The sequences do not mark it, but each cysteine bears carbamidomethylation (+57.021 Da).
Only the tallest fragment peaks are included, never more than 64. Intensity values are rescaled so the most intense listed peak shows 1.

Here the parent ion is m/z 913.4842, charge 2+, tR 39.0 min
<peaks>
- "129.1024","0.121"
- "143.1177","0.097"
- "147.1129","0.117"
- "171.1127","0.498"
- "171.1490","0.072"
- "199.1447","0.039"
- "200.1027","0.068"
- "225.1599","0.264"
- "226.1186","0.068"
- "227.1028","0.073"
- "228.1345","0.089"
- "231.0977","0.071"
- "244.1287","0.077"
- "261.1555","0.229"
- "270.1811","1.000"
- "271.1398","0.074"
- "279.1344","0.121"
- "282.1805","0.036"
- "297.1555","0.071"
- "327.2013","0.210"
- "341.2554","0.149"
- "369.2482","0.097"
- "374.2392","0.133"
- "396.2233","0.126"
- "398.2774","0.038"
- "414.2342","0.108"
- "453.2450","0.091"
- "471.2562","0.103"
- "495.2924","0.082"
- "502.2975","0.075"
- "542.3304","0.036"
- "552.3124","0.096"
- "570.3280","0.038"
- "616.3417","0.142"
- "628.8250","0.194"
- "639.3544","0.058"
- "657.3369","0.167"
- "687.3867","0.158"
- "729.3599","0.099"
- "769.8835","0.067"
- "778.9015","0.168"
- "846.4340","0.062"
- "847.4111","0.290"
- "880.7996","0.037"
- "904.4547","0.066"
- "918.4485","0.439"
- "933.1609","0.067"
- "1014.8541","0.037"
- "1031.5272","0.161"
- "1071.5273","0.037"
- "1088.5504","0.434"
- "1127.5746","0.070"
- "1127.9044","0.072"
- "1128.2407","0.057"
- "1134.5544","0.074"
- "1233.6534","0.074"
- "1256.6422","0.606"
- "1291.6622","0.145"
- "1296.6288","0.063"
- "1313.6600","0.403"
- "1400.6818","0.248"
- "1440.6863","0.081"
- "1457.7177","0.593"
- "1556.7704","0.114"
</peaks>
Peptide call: VAVVGSGPAGLACANQLNK
Match confidence: almost certain
Monoisotopic mass: 1824.9516 Da; Taxon: Psylliodes chrysocephalus; Precursor neutral mass: 1824.954 Da
Peak labels:
  270.1811 b3
  1256.6422 y12
  1457.7177 y15
  171.1127 b2
  918.4485 y8
  1088.5504 y10
  1313.6600 y13
  847.4111 y7
  1400.6818 y14
  261.1555 y2
  327.2013 int AVVG
  628.8250 y12++
  778.9015 y16++
  657.3369 y13++
  1031.5272 y9
  687.3867 y6
  341.2554 a4
  616.3417 y5
  374.2392 y3
  129.1024 y1-H2O
  147.1129 y1
  1556.7704 y16
  729.3599 y15++
  369.2482 b4
  143.1177 a2
  552.3124 b7-H2O
  228.1345 int LN
  495.2924 b6-H2O
  1440.6863 y15-NH3
  244.1287 y2-NH3
  502.2975 y4
  171.1490 int VV-CO
  226.1186 int GPA
  769.8835 y16-H2O++
  1296.6288 y13-NH3
  199.1447 int VV
  570.3280 b7
  1071.5273 y10-NH3
  542.3304 a7

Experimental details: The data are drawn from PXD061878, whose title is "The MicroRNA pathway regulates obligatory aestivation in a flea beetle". The sample comes from Psylliodes chrysocephalus. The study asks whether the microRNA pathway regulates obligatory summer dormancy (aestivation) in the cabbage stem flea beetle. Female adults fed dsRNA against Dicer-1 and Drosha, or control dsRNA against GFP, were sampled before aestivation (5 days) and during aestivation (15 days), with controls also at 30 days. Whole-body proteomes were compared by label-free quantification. Recorded for this sample: material: whole body, adult females (pool of 4). Cleaved with trypsin. Tandem mass spectra were obtained on Q Exactive by means of HCD fragmentation.